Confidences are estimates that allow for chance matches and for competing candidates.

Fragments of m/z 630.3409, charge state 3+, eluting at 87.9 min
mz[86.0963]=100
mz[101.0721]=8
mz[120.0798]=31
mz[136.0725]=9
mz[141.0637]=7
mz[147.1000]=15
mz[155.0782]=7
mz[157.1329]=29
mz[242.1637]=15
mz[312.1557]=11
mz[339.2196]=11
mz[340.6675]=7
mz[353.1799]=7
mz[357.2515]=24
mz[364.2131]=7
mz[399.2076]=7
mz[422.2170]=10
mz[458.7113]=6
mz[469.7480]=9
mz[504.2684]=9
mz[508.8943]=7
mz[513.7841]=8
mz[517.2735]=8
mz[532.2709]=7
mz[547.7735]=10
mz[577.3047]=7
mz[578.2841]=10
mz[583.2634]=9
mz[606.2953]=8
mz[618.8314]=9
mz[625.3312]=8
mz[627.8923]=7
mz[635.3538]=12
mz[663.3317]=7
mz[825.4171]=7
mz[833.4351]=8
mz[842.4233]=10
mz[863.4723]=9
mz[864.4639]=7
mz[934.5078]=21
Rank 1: ESIEALQALADLFMPIK
ID confidence: 0.90
Modified residues: none
Theoretical neutral mass: 1888.0016 Da
Share of listed intensity explained: 46%
Bonds covered: 5 of 16
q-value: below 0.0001
Protein: RNA polymerase sigma factor RpoD (rpoD, Q88QU7)
Position in protein: 247-263
Organism: Pseudomonas putida
Measured neutral mass: 1888.001 Da
Residues the ladder does not order: E1-A8, D11-L12, F13-M14, P15-K17
Peak annotations:
mz[86.0963]=100 = imm. L/I
mz[101.0721]=8 = imm. Q
mz[120.0798]=31 = imm. F
mz[136.0725]=9 = ?
mz[141.0637]=7 = ?
mz[147.1000]=15 = ?
mz[155.0782]=7 = ?
mz[157.1329]=29 = ?
mz[242.1637]=15 = ?
mz[312.1557]=11 = b_3-H2O
mz[339.2196]=11 = ?
mz[340.6675]=7 = ?
mz[353.1799]=7 = ?
mz[357.2515]=24 = y_3
mz[364.2131]=7 = ?
mz[399.2076]=7 = ?
mz[422.2170]=10 = ?
mz[458.7113]=6 = ?
mz[469.7480]=9 = ?
mz[504.2684]=9 = ?
mz[508.8943]=7 = ?
mz[513.7841]=8 = ?
mz[517.2735]=8 = ?
mz[532.2709]=7 = ?
mz[547.7735]=10 = ?
mz[577.3047]=7 = ?
mz[578.2841]=10 = ?
mz[583.2634]=9 = ?
mz[606.2953]=8 = ?
mz[618.8314]=9 = ?
mz[625.3312]=8 = b_6-H2O
mz[627.8923]=7 = ?
mz[635.3538]=12 = y_5
mz[663.3317]=7 = ?
mz[825.4171]=7 = ?
mz[833.4351]=8 = ?
mz[842.4233]=10 = b_8
mz[863.4723]=9 = y_7
mz[864.4639]=7 = ?
mz[934.5078]=21 = y_8

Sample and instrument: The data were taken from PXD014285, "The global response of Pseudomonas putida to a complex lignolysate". The sample was sourced from Pseudomonas putida KT2440. Sample details: strain: KT2440; material: cell pellet; time: 10 hours. Proteins were proteolysed with trypsin. Data were collected on 6550 iFunnel Q-TOF LC/MS.